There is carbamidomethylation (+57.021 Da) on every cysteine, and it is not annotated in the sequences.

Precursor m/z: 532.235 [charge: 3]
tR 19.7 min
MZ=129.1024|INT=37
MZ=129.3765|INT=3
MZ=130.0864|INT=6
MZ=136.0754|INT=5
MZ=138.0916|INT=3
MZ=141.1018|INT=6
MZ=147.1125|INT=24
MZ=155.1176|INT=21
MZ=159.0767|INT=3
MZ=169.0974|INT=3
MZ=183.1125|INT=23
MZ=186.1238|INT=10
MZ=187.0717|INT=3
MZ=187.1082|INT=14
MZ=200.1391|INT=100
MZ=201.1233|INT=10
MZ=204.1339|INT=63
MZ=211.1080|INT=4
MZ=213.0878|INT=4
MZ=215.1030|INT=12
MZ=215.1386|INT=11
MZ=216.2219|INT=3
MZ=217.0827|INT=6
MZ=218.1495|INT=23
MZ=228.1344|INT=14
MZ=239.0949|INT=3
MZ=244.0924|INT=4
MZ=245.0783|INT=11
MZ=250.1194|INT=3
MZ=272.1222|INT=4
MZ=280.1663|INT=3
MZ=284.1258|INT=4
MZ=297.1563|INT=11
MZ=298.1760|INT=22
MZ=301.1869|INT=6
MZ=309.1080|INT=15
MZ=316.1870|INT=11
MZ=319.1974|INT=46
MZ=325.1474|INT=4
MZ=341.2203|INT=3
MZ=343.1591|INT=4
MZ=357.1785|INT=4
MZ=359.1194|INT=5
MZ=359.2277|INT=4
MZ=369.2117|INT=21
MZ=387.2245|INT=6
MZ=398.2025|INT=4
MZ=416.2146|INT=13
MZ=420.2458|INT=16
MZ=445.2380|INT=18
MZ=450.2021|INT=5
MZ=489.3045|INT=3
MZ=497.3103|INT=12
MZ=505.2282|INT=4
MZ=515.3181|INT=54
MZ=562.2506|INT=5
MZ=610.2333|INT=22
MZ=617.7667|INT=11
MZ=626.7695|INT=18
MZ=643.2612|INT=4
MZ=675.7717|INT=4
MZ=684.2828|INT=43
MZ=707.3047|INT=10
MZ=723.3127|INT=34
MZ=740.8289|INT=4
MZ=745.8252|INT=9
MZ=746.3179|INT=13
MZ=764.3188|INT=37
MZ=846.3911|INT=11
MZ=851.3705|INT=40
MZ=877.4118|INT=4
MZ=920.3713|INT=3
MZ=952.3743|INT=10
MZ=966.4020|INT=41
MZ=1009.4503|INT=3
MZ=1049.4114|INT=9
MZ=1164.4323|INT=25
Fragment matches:
- y1, 147.1125
- y2, 204.1339
- y4, 416.2146
- y7, 846.3911
- y8, 1009.4503
- y8²⁺, 505.2282
- y9²⁺, 562.2506
- y10²⁺, 626.7695
- y11²⁺, 684.2828
- y12²⁺, 740.8289
- b2, 228.1344
- b3, 343.1591
- y1-H2O, 129.1024
- y1-NH3, 130.0864
- y2-H2O, 186.1238
- y2-NH3, 187.1082
- y4-H2O, 398.2025
- y10-H2O²⁺, 617.7667
- y11-NH3²⁺, 675.7717
- b2-NH3, 211.1080
- b3-H2O, 325.1474
- a2, 200.1391
- internal DEN, 359.1194
- immonium Y, 136.0754
Rank 1: NLDENYCRNPDGK
Probability: 99%
Other contenders: n/a
Mods: only the fixed ones
Formula: C64H99N21O25S
Calculated monoisotopic mass: 1593.6842 Da
Matched intensity: 38%
Bond coverage: 9 of 12
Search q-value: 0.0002
Source protein: Plasminogen (PLG, P00747)
Protein positions: 318-330
Taxon: Homo sapiens
Observed mass: 1593.683 Da

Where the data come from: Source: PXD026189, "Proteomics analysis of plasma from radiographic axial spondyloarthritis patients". Species of origin: Homo sapiens. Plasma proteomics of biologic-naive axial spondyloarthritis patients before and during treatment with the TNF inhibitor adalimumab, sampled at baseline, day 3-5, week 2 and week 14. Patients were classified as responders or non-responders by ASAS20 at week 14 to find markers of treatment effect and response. Experimental condition: material: depleted plasma; time: baseline; treatment: none (pre-treatment); clinical group: axial spondyloarthritis, non-responder. Digestion: trypsin. Analysis was carried out on Q Exactive HF.